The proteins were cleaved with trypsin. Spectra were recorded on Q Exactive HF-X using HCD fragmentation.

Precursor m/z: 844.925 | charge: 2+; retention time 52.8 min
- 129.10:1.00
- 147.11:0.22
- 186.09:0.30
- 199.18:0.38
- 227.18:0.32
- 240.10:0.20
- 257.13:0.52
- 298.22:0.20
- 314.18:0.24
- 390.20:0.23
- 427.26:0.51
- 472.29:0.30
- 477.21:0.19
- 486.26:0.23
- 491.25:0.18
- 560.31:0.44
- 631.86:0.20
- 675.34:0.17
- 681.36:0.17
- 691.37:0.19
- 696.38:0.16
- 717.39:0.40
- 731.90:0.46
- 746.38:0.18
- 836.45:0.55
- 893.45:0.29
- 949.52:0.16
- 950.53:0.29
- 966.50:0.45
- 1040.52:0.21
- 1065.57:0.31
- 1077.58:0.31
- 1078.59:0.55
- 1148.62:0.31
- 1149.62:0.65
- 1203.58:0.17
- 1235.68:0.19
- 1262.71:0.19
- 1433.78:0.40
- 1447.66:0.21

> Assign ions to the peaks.
y1 +K at 147.11 | y3 +NE at 390.20 | y5 +GL at 560.31 | y6 +D at 675.34 | y7 +A at 746.38 | y8 +F at 893.45 | y9 +F at 1040.52 | y10 +Y at 1203.58 | y12 +ED at 1447.66 | b4 at 486.26 | y1-H2O at 129.10

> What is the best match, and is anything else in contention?
KLEDYFFADGLNEK (0.99)

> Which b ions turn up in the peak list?
b4.